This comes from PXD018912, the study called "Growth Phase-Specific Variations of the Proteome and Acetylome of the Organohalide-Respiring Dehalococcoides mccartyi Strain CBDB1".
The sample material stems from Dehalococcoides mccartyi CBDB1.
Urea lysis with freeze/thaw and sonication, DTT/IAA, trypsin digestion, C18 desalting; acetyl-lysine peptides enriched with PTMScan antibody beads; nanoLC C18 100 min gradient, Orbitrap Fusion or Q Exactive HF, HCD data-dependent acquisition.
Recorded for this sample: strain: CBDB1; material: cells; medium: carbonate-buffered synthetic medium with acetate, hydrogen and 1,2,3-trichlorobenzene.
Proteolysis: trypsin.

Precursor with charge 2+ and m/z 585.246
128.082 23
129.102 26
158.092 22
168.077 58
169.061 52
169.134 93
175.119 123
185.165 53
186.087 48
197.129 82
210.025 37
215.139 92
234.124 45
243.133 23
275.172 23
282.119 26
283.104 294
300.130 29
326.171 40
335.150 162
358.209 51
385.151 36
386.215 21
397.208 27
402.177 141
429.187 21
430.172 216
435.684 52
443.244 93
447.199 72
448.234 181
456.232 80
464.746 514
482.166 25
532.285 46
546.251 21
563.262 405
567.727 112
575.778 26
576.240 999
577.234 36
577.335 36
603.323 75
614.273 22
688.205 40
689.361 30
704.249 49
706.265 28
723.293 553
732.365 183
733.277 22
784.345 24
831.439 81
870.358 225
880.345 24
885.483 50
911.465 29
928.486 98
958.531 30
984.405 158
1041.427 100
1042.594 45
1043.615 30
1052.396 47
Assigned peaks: 158.092 -> a2, 168.077 -> b2-H2O, 169.061 -> b2-NH3, 175.119 -> y1, 186.087 -> b2, 282.119 -> b3-H2O, 283.104 -> b3-NH3, 300.130 -> b3, 335.150 -> y2, 429.187 -> b4-H2O, 430.172 -> b4-NH3, 435.684 -> y6++, 447.199 -> b4, 448.234 -> y3, 563.262 -> y4, 576.240 -> precursor-H2O++, 704.249 -> b6-H2O, 706.265 -> y5-NH3, 723.293 -> y5, 870.358 -> y6, 984.405 -> y7, 1041.427 -> y8
Peptide: QGNFC(cam)DLC(cam)R (99%)
Mods: carbamidomethylation on C5 and carbamidomethylation on C8
Molecular formula: C46H72N16O16S2
Calculated mass: 1168.4754 Da
Share of listed intensity explained: 60%
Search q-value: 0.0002
Organism: Dehalococcoides mccartyi
Precursor neutral mass: 1168.477 Da